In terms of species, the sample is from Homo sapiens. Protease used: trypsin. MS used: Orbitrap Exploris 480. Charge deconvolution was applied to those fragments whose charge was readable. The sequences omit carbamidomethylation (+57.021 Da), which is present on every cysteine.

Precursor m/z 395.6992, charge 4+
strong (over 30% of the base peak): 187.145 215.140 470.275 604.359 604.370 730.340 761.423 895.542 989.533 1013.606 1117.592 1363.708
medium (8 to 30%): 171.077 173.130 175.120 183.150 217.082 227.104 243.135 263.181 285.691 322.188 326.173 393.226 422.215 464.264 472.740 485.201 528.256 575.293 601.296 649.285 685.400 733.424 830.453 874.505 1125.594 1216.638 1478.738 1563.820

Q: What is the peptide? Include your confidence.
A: TDFKEEPEPGFKR [98%]

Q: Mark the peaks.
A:
175.120  y1
604.359  y5
830.453  y7
1216.638  y10
1363.708  y11
1478.738  y12
217.082  b2

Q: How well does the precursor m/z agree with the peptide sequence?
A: The expected m/z is 395.6992, making the error -0.1 ppm.

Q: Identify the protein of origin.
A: Glutamine--tRNA ligase (QARS1, P47897), residues 617 to 629.

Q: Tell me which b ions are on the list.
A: b2.